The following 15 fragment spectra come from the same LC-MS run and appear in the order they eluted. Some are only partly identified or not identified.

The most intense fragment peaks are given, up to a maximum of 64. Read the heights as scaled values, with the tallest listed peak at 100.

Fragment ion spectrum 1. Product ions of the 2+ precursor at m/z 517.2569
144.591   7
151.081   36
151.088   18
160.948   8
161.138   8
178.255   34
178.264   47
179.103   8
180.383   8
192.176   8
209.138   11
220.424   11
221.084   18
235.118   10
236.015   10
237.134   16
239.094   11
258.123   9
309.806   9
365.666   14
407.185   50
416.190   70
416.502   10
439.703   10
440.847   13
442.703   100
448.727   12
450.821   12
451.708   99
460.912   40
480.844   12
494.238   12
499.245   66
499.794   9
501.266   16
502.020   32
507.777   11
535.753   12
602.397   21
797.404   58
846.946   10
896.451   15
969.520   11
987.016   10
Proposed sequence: unidentified
Observed mass: 1032.499 Da

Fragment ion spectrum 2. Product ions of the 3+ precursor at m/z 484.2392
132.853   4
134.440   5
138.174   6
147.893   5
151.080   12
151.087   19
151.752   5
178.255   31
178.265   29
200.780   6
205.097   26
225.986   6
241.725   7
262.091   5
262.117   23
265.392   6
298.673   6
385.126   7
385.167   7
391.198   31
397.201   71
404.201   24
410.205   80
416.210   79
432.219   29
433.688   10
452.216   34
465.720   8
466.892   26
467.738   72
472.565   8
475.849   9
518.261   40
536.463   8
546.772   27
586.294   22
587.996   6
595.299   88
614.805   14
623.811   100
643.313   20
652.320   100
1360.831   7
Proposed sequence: none found
Observed mass: 1449.696 Da

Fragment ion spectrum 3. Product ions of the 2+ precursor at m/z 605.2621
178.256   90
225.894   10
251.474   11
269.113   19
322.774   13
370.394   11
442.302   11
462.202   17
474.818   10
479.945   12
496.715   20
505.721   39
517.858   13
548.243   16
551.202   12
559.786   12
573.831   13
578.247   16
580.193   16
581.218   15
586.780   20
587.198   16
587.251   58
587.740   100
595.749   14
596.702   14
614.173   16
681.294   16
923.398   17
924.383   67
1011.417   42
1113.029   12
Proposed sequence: no peptide assigned
Observed mass: 1208.510 Da

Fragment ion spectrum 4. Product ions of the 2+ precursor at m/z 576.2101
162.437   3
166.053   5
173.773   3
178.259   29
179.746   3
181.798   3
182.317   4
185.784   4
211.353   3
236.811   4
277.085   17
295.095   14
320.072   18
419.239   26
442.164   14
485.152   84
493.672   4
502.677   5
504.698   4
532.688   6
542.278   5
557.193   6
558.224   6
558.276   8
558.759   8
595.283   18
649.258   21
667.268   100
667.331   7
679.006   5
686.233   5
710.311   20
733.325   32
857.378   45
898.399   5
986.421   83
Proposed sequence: unknown
Observed mass: 1150.406 Da
Some peaks fit a peptide that may have been co-isolated: HVTQEDFEM[+15.9949], 2+, precursor 576.24. Ions: y1 166.05, y2 295.10, y3 442.16, y4 557.19, b5 595.28, y5 686.23, b6 710.31, b7 857.38, b8 986.42

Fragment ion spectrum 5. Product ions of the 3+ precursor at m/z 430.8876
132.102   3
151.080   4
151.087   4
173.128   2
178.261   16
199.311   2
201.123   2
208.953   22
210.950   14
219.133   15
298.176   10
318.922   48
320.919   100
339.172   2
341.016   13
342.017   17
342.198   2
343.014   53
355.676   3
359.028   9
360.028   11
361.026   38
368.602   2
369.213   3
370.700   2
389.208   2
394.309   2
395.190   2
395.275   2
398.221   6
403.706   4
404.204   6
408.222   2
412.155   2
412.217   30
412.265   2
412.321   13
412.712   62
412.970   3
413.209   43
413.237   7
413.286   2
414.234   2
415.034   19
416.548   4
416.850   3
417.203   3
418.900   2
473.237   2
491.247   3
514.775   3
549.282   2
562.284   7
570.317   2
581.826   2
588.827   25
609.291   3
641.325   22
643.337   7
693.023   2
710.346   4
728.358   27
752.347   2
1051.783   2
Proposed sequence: no reliable match
Observed mass: 1289.641 Da

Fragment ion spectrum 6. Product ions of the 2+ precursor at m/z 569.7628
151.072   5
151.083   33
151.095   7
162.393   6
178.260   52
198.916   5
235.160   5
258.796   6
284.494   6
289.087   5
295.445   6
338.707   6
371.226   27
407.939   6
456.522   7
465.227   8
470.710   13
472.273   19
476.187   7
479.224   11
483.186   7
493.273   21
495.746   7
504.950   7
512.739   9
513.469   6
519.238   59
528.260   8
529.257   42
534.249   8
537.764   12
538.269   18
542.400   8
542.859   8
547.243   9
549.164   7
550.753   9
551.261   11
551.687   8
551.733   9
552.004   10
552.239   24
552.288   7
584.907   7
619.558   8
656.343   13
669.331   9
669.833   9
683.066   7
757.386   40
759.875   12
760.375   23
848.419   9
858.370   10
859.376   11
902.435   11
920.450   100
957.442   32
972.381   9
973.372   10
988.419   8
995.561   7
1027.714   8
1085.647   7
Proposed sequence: no reliable match
Observed mass: 1137.511 Da

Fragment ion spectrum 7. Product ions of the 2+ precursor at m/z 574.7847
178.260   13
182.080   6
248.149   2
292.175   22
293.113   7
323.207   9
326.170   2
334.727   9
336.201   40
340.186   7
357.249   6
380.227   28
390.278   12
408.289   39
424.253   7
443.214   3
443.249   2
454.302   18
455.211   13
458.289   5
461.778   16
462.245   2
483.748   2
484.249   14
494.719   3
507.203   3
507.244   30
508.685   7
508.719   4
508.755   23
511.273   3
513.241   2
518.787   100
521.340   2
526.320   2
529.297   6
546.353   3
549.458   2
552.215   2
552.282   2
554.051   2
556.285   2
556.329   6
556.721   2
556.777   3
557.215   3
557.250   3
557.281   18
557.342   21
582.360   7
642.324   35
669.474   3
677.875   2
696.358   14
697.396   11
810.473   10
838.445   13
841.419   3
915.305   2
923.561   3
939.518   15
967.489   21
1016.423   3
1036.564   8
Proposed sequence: HVYEIPVEY
Reliability: weak
Could also be: none
Observed mass: 1147.555 Da
What each peak is:
182.08,y1
293.11,y2-H2O
484.25,b8++
507.24,y4
642.32,b5
838.45,b7
967.49,b8
Likely interfering peptide: IPELDQPPKL, 2+, precursor 575.33. Ions: b3 340.19, y3 357.25, y4 454.30, y5 582.36, b6 696.36, y7 810.47, y8 939.52, y9 1036.56

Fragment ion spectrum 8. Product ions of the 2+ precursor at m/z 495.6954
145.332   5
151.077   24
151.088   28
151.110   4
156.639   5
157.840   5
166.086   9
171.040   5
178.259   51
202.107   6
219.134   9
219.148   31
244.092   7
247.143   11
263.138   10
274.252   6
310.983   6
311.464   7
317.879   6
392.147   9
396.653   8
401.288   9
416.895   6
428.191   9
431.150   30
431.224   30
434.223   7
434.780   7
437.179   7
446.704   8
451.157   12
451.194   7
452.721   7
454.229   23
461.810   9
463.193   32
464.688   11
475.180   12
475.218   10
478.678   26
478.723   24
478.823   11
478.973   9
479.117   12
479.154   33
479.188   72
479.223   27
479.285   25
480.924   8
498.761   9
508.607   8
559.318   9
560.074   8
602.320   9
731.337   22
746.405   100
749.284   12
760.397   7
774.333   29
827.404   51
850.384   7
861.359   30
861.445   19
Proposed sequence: unassigned
Observed mass: 989.376 Da

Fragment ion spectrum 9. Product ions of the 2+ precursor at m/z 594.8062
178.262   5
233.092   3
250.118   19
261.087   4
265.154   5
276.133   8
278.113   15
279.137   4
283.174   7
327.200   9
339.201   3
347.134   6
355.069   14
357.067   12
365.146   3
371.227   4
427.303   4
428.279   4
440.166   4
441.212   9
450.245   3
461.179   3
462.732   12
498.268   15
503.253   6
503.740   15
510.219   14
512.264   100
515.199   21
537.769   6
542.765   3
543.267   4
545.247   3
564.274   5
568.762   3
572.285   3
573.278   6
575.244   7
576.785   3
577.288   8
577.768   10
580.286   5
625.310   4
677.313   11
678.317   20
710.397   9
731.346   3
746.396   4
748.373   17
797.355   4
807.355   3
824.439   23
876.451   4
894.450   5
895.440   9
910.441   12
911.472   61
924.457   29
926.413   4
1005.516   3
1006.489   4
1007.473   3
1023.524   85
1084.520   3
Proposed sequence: VFHPSQDLVF
Reliability: very weak
Could also be: none
Observed mass: 1187.598 Da
What each peak is:
265.15,y2
462.73,b8++
512.26,b9++
924.46,b8
1005.52,b9-H2O
1006.49,b9-NH3
1023.52,b9
Likely interfering peptide: NYSNIRFQF, 2+, precursor 594.79. Ions: b2 278.11, b3 365.15, y3 441.21, y5 710.40, b6 748.37, y6 824.44, b7 895.44, y7 911.47

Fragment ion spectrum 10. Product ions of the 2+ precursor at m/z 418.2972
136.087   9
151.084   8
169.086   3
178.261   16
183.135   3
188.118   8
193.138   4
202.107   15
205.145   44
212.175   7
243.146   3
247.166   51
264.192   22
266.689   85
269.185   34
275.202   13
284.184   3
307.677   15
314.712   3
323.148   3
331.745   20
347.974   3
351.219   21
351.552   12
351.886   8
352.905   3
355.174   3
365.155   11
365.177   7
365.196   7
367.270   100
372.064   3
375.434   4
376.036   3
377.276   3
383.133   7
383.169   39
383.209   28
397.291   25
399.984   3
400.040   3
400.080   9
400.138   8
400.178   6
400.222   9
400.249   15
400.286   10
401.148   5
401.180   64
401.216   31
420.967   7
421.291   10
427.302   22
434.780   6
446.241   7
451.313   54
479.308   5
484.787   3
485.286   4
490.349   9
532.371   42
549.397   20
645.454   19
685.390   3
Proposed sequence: no peptide assigned
Observed mass: 834.580 Da

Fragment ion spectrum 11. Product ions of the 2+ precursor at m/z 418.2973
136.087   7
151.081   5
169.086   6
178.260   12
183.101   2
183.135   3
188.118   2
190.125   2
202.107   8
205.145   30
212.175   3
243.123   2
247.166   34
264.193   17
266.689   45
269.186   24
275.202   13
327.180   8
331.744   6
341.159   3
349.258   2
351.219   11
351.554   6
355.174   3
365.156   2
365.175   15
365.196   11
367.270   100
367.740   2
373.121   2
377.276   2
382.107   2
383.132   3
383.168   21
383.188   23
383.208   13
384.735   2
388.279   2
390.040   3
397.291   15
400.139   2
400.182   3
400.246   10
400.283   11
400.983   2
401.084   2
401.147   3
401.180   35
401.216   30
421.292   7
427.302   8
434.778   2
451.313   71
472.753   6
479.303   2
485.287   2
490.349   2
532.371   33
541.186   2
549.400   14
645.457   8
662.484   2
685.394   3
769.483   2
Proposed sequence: unidentified
Observed mass: 834.580 Da

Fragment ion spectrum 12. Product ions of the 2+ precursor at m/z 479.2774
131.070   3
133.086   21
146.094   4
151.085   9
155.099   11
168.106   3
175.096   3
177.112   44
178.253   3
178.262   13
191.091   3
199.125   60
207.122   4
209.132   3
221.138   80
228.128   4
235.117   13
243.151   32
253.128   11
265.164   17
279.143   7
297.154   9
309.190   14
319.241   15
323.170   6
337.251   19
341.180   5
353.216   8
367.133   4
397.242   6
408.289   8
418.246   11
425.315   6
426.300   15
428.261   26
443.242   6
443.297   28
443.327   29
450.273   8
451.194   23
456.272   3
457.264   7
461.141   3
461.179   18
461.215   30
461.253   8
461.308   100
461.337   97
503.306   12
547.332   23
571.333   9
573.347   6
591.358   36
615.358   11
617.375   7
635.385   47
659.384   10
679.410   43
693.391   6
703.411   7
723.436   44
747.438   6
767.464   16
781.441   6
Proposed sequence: unknown
Observed mass: 956.540 Da

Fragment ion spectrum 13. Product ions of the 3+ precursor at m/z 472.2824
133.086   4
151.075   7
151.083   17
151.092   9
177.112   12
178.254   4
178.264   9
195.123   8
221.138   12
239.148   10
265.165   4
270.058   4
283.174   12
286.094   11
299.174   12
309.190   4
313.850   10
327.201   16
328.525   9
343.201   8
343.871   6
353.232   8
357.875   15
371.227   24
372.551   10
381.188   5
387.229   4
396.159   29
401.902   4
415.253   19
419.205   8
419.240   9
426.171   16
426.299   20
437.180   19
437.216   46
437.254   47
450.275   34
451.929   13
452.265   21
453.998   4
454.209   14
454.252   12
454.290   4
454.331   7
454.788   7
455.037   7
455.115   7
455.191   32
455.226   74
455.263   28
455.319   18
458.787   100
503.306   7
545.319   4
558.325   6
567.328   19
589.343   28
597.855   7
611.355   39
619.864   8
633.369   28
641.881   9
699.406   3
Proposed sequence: unassigned
Observed mass: 1413.825 Da

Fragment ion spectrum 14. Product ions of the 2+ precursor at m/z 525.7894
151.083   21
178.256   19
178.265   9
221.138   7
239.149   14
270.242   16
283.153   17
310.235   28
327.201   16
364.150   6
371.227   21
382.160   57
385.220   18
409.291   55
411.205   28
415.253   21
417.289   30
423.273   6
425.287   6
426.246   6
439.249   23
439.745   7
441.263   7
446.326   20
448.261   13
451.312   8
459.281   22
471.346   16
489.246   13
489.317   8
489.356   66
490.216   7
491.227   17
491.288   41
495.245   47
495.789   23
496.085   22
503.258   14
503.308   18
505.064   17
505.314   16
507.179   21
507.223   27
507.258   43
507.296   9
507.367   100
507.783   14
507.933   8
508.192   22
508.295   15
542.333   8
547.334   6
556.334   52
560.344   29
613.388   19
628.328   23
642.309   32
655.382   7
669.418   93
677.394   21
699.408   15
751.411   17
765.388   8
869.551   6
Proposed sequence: unknown
Observed mass: 1049.564 Da

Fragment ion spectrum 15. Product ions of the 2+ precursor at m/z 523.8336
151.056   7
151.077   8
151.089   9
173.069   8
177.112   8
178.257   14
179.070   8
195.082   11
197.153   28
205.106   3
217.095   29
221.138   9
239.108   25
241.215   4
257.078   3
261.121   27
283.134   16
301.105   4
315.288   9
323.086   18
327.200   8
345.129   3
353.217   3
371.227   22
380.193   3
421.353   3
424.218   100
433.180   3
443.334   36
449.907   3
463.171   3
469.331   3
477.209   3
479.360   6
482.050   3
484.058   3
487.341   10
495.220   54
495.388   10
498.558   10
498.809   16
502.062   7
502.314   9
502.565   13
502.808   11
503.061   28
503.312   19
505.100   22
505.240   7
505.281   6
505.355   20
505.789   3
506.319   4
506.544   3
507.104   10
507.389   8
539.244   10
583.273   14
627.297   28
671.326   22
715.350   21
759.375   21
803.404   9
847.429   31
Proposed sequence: no reliable match
Observed mass: 1045.653 Da

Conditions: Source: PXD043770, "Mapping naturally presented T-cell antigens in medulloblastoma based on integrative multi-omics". Sample source (organism): Homo sapiens. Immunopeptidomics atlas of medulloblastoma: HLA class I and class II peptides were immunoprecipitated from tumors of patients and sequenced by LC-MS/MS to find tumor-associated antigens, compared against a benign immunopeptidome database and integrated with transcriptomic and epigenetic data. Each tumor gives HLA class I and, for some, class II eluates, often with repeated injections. Measurement was carried out with no protease digestion. Spectra were recorded on Orbitrap Fusion Lumos using CID fragmentation.